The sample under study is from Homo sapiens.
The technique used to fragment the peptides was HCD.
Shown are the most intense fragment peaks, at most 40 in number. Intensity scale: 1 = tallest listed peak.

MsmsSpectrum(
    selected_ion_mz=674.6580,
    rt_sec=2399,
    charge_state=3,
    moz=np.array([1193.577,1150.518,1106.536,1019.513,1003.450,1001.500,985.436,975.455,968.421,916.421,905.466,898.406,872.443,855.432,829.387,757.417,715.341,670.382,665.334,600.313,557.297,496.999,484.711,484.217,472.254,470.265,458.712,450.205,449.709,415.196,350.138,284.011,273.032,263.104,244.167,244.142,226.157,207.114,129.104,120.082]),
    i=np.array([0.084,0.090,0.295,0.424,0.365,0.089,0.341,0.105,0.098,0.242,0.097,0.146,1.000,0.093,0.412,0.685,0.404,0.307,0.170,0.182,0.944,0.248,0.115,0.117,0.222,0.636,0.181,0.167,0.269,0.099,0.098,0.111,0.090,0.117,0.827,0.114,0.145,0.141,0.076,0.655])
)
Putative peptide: SRIDQDNSSFDSLSPEPK
Assignment confidence: near certain
PTMs: none | Calculated monoisotopic mass: 2020.9338 Da | Precursor mass error: +9.1 ppm | Measured neutral mass: 2020.952 Da | Order taken from the database: S1-R2, I3-D4, P15-E16, P17-K18
Assigned peaks: 872.443 is y8; 557.297 is y5; 244.167 is y2; 757.417 is y7; 120.082 is Imm-F; 470.265 is y4; 1019.513 is y9; 829.387 is b7; 715.341 is b6; 1003.450 is b9; 985.436 is b9-H2O; 670.382 is y6; 1106.536 is y10; 449.709 is b8-H2O 2+; 916.421 is b8; 472.254 is b4; 600.313 is b5; 458.712 is b8 2+; 898.406 is b8-H2O; 226.157 is y2-H2O; 263.104 is internal FD; 244.142 is b2; 975.455 is a9; 415.196 is b7 2+; 350.138 is internal SFD; 1150.518 is b10; 1001.500 is y9-H2O; 1193.577 is y11; 129.104 is y1-H2O